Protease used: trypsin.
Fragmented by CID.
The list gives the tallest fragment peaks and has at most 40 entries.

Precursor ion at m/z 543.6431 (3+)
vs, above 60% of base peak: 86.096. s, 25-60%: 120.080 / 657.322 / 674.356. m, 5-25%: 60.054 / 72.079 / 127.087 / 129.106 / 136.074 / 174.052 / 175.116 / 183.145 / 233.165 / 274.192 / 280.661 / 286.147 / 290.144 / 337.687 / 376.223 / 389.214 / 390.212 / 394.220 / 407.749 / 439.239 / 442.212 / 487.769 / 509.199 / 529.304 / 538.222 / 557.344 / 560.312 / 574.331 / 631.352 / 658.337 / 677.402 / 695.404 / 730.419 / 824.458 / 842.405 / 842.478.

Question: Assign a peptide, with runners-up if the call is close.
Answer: EGVKPALFINK(carb)VDR
Certainty: 90%
Alternative assignments: nothing close

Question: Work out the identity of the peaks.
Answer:
86.096,imm L/I
674.356,y5
657.322,y5-NH3
120.080,imm F
677.402,b7-H2O
290.144,y2
389.214,y3
842.478,b8
824.458,b8-H2O
280.661,y4++
695.404,b7
337.687,y5++
175.116,y1
560.312,y4
72.079,imm V
394.220,y6++
286.147,internal NK(carb)

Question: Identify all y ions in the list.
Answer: y1, y2, y3, y4, y5 and y6.

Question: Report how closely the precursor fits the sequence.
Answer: Since the calculated m/z is 543.6421, the error works out to +1.8 ppm.